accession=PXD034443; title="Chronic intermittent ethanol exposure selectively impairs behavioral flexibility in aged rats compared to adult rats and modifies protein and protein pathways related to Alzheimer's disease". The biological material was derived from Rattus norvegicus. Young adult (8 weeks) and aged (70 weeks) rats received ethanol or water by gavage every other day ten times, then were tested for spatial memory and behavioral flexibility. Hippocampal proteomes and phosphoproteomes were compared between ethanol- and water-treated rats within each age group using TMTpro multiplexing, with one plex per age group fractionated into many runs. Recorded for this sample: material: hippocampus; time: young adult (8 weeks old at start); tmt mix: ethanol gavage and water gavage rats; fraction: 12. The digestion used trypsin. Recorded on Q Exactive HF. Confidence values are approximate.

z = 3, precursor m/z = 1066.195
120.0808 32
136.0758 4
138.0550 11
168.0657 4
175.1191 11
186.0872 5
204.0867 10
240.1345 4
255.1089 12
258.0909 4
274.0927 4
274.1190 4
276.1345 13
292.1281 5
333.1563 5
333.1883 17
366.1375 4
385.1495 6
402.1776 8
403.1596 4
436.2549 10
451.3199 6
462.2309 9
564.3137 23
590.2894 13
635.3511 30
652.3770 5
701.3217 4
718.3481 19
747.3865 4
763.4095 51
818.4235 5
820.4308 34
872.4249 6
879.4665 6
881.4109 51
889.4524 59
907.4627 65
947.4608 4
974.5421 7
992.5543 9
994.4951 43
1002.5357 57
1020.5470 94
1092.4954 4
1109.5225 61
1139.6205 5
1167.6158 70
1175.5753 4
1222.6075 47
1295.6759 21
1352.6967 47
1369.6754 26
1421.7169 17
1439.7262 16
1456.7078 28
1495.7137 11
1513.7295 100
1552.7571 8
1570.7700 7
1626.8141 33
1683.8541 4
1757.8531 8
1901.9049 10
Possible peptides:
* [TMTpro]-MQAQGSLFQGSMIGSFIDIYQQEGTR (0.99)
PTMs: a TMTpro tag on the N-terminus
Cleavages seen: 24 of 25
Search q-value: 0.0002
From protein: Solute carrier family 25 member 14 (Slc25a14, A0A8I6A296)
Position in protein: 188-213
Protein's organism: Rattus norvegicus
Measured neutral mass: 3195.563 Da
Residues the ladder does not order: G24-T25
Identified fragments:
  1513.7295 y13
  1020.5470 b7
  1167.6158 b8
  907.4627 b6
  1109.5225 y9
  889.4524 b6-H2O
  1002.5357 b7-H2O
  881.4109 y7
  763.4095 b4
  1222.6075 y10
  1352.6967 b10
  994.4951 y8
  820.4308 b5
  1626.8141 y14
  120.0808 F immonium
  635.3511 b3
  1456.7078 y12
  1369.6754 y11
  564.3137 b2
  1295.6759 b9
  718.3481 y6
  1421.7169 b11-H2O
  333.1883 y3
  1439.7262 b11
  276.1345 internal-FQ
  590.2894 y5
  1495.7137 y13-H2O
  175.1191 y1
  436.2549 b1
  1901.9049 y17
  992.5543 a7
  462.2309 y4
  1552.7571 b12-H2O
  1757.8531 y15
  1570.7700 b12
  879.4665 a6
  1139.6205 a8
  292.1281 internal-YQ
  186.0872 internal-QG
  333.1563 internal-FQG
  1092.4954 y9-NH3
  136.0758 Y immonium
  1683.8541 b13
  701.3217 y6-NH3